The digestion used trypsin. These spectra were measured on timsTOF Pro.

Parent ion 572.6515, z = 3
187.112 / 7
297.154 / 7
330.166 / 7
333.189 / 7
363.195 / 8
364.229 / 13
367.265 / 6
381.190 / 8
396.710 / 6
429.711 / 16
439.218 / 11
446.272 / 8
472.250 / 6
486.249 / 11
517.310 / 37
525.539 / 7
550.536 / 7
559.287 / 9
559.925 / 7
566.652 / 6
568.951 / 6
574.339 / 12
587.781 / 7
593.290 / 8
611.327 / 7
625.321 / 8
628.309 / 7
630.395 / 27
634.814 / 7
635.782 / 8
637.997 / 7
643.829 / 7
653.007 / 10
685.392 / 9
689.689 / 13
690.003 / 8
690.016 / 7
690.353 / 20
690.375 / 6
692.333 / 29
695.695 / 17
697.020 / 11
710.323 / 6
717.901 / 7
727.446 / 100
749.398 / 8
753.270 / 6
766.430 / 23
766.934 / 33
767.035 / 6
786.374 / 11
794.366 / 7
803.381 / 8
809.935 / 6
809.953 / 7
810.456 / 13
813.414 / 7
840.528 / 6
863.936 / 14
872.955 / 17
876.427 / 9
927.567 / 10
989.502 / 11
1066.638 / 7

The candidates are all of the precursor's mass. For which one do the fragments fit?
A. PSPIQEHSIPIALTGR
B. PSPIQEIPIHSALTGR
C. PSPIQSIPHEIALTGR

Chosen: A (PSPIQEHSIPIALTGR). Matched fragment ions of the b and y series: 13 for A, 6 for B and 7 for C.

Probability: 0.99
Ion assignments: y3 333.189, y4 446.272, y5 517.310, y6 630.395, y7 727.446, y7++ 364.229, y8 840.528, y9 927.567, y13++ 717.901, y14++ 766.430, y15++ 809.953, b8 876.427, b9 989.502, b8-H2O++ 429.711, b9-H2O++ 486.249, prec-H2O+++ 566.652, int(PIQEHS) 692.333, y14++ iso1 766.934